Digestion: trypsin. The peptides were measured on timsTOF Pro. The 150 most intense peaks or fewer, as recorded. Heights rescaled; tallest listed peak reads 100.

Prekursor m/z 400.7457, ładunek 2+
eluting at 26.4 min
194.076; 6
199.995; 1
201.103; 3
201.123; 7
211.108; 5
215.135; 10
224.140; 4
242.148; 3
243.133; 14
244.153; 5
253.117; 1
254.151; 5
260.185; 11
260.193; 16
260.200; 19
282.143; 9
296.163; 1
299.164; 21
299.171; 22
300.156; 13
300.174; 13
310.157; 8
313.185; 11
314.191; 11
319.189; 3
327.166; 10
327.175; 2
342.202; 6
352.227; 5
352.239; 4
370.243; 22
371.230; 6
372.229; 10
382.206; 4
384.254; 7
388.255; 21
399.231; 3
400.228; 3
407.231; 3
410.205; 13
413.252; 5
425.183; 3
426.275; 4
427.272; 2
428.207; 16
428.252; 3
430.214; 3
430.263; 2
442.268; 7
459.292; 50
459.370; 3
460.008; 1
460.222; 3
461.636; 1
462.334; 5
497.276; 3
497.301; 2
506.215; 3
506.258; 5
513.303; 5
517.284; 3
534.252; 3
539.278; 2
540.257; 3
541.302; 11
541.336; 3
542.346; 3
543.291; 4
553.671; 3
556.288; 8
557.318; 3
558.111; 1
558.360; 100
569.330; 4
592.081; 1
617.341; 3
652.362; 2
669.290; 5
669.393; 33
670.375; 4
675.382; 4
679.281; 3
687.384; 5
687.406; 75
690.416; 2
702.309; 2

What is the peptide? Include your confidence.
LEVAQLK - confident

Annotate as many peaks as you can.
{"558.360": "y5", "687.406": "y6", "459.292": "y4", "669.393": "y6-18", "370.243": "y3-18", "299.171": "int VAQ", "388.255": "y3", "260.200": "y2", "243.133": "b2", "300.156": "int EVA", "541.302": "b5", "313.185": "int AQL", "282.143": "int EVA-18", "442.268": "y4-17", "342.202": "b3", "371.230": "y3-17", "513.303": "a5", "670.375": "y6-17", "541.336": "y5-17", "242.148": "int QL"}

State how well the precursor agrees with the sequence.
The m/z calculates to 400.7475, so the error is -4.4 ppm.

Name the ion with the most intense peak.
The ion observed at m/z 558.360 is y5. It represents the last 5 residues (VAQLK), charge 1+.

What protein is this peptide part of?
Protein GrpE (grpE, B8GXP4), residues 27 to 33.

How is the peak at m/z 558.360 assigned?
The peak at m/z 558.360 is assigned to y5, which represents the last 5 residues (VAQLK), charge 1+.